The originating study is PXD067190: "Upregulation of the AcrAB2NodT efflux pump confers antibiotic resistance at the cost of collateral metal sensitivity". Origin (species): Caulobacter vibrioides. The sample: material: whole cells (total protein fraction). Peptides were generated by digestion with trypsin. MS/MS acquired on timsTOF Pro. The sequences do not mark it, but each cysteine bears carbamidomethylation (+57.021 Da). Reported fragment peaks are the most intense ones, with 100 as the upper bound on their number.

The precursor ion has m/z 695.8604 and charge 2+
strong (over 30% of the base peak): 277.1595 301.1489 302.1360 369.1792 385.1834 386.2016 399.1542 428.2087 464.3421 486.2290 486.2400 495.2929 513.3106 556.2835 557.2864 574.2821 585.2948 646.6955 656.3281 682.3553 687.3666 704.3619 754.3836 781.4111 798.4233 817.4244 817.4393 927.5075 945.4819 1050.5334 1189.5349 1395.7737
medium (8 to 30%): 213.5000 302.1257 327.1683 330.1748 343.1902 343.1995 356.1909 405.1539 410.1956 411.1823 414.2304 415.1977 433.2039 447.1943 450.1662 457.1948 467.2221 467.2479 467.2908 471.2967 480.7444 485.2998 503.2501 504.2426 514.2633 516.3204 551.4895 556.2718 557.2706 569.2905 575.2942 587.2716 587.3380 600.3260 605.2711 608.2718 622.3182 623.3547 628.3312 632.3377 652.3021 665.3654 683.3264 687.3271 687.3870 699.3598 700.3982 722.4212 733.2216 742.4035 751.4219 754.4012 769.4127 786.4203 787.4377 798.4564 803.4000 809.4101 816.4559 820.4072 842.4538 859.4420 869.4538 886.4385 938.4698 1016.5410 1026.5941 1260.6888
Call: SSVTAGALVTANQAT (near certain)
Modifications: none
Elemental formula: C57H99N17O23
Intensity explained: 26%
Bonds covered: 8 of 14
Protein: HlyD family secretion protein (CC_0808, Q9AA03)
Organism: Caulobacter vibrioides
Neutral mass: 1389.706 Da
Termini: one end was not made by the enzyme
Residues whose order the peaks leave open: S1-T4, N12-T15
Annotated peaks: 301.1489 -> y3-H2O | 302.1360 -> y3-NH3 | 385.1834 -> ANQA internal | 386.2016 -> VTAN internal | 415.1977 -> y4-H2O | 428.2087 -> b5-H2O | 433.2039 -> y4 | 486.2290 -> y5-H2O | 503.2501 -> b6 | 504.2426 -> y5 | 556.2718 -> b7-H2O | 574.2821 -> b7 | 587.2716 -> y6-H2O | 687.3271 -> y7-NH3 | 687.3666 -> b8 | 704.3619 -> y7 | 786.4203 -> b9 | 817.4393 -> y8 | 927.5075 -> y10-H2O | 945.4819 -> y10 | 1016.5410 -> y11